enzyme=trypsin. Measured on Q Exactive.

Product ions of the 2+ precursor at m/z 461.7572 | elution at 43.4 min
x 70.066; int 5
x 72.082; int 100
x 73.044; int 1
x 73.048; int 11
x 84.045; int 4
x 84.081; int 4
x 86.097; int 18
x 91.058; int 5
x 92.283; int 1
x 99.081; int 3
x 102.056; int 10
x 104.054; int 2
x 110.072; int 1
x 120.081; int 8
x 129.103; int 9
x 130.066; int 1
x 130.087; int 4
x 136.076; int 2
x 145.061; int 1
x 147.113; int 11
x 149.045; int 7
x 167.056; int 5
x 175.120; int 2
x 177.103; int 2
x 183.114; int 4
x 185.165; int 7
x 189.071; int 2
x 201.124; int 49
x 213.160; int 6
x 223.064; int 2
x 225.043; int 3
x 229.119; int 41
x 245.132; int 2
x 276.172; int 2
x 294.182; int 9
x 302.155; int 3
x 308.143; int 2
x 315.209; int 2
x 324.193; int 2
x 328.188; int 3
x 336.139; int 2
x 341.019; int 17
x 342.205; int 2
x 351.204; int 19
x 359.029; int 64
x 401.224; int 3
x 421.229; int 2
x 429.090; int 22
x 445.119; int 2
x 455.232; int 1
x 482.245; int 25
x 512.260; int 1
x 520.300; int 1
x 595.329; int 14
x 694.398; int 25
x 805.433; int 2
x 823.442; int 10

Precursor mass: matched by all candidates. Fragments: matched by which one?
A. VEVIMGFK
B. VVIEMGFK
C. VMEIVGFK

The answer is VEVIMGFK, option A.

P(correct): 99%
Ion assignments: 147.11 -> y1 | 294.18 -> y2 | 351.20 -> y3 | 482.25 -> y4 | 595.33 -> y5 | 694.40 -> y6 | 823.44 -> y7 | 229.12 -> b2 | 328.19 -> b3 | 129.10 -> y1-H2O | 130.09 -> y1-NH3 | 276.17 -> y2-H2O | 805.43 -> y7-H2O | 201.12 -> a2 | 185.17 -> int. VI-CO | 189.07 -> int. MG | 213.16 -> int. VI | 245.13 -> int. IM | 302.16 -> int. IMG | 324.19 -> int. EVI-H2O | 336.14 -> int. MGF | 342.21 -> int. EVI | 401.22 -> int. VIMG | 72.08 -> Imm-V | 84.05 -> Imm-E-H2O | 84.08 -> Imm-K-NH3 | 86.10 -> Imm-L/I | 102.06 -> Imm-E | 104.05 -> Imm-M | 120.08 -> Imm-F